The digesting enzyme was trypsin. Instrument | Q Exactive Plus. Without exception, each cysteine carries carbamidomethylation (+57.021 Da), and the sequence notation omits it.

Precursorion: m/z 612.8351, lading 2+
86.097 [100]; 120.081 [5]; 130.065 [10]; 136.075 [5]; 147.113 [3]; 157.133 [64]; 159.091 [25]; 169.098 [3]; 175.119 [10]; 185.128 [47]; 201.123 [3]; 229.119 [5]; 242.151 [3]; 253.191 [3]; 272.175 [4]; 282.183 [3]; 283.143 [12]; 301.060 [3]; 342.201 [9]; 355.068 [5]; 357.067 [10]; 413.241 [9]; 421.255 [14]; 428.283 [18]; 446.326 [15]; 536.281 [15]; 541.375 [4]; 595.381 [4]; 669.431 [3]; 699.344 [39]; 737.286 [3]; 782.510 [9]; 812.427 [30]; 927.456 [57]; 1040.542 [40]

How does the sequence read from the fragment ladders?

Precursor m/z 612.8351, charge 2+, neutral mass 1223.656 Da.

y ladder (C-terminus first), start = water + proton (19.018):
y1 175.119: +156.101 = R
y3 421.255: +246.136 = a mass that would fit F + V
y4 536.281: +115.026 = D
y5 699.344: +163.063 = Y
y6 812.427: +113.083 = L/I
y7 927.456: +115.029 = D
y8 1040.542: +113.086 = L/I
Subtracting the last y ion from MH+: 184.12 = a mass that would fit A + L/I

Stepping through the b ions from the N-terminus, beginning from a proton (1.007):
b2 185.128: +184.121 = a mass that would fit A + L/I
b4 413.241: +228.113 = a mass that would fit D + L/I, or E + V, or M + P

Partial sequence: {184.121}LDLYD{246.136}R. Each L may be isoleucine.

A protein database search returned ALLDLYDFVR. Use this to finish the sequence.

184.121 Da is AL, whose residues add up to 184.121.
246.136 Da is FV, whose residues add up to 246.137.
Total: 1223.655 Da calculated, 1223.656 Da from the precursor.

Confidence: 0.99
Peak assignments:
imm L/I	86.097
a2	157.133
y7	927.456
b2	185.128
y8	1040.542
y5	699.344
y6	812.427
y4	536.281
y3	421.255
y1	175.119
b4	413.241
int(LLD)	342.201
imm Y	136.075
imm F	120.081
int(LD)	229.119
int(LD-CO)	201.123